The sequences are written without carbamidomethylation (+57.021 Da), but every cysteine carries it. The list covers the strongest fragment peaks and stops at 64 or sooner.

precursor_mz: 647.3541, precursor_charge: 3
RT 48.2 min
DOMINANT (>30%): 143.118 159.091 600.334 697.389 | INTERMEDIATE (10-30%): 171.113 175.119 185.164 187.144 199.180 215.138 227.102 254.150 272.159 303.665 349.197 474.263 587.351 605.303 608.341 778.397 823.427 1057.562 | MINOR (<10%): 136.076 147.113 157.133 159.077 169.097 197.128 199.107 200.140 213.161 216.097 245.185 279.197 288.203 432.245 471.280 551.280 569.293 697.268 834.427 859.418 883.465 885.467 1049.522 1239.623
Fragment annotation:
147.113: y1 +K
432.245: y4 +GLD
600.334: y6 +PA
697.389: y7 +P
349.197: y7^2
883.465: y8 +W
1239.623: y11 +LEN
778.397: y14^2 +GMK
885.467: y16^2 +TL
171.113: b2 +GL
272.159: b3 +T
1057.562: b10
254.150: b3-18
143.118: a2
169.097: int(PA)
187.144: int(LT-28)
197.128: int(LT-18)
215.138: int(LT)
551.280: int(PPAGLD)
159.091: immonium W
Interpretation: GLTLGMKLENWPPAGLDK (confident)
Chemical formula: C88H142N22O25S
Mass error: +8.6 ppm
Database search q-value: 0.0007
Residues whose order the peaks leave open: G1-L2, G5-K7, L8-N10, P13-A14, G15-D17

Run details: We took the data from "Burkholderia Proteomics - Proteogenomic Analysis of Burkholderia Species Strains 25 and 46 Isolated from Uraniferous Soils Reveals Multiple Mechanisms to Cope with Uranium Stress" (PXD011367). The sample was taken from Burkholderia sp. H5.7(2011). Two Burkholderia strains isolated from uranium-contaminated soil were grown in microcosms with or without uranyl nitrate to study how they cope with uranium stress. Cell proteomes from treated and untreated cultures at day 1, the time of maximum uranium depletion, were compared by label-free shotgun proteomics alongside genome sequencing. The sample: strain: SRS-46; genome: SAMN08567954; material: cells; treatment: uranyl nitrate; dose: 1000 µM uranium; time: 1 day; medium: 4 M medium with 0.04% yeast extract. Cleaved with trypsin. The peptides were measured on Q Exactive.